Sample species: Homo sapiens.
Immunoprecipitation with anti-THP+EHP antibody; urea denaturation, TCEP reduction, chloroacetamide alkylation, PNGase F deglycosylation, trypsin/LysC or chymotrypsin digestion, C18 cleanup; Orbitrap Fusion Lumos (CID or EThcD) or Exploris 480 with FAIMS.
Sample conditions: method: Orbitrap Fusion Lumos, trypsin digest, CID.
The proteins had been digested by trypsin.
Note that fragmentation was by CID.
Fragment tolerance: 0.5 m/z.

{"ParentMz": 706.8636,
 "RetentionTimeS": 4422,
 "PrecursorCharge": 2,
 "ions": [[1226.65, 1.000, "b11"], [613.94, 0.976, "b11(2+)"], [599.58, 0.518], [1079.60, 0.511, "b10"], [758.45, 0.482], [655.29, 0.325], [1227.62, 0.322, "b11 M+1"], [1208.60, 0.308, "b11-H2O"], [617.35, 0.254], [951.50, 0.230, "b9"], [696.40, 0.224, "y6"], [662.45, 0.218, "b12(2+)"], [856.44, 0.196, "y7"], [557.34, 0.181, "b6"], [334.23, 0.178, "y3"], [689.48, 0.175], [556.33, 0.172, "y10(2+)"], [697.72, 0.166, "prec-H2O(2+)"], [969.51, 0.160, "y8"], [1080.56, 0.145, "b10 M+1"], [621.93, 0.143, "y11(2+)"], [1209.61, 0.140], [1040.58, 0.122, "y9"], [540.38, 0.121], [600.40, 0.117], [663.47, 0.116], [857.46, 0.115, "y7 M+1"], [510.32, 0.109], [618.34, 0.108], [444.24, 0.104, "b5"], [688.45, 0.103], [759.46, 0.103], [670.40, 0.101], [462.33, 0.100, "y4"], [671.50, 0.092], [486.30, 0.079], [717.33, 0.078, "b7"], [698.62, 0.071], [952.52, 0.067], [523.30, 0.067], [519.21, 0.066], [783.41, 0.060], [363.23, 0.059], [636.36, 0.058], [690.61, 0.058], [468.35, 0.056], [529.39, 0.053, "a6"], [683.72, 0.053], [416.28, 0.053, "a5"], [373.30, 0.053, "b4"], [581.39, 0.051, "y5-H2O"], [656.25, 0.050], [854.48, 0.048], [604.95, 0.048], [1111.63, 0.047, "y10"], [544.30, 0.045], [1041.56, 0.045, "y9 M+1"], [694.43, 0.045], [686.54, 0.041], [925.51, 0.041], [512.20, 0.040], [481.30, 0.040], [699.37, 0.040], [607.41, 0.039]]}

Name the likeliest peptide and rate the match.
GLMAALC(cam)PHKFPA
Assignment confidence: 0.99

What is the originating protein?
Monocyte differentiation antigen CD14 (CD14, P08571), residues 211 to 223.

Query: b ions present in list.
b4, b5, b6, b7, b9, b10, b11 and b12.

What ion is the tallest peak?
mz=1226.65; ion=b11; description=the first 11 residues (GLMAALCPHKF), charge 1+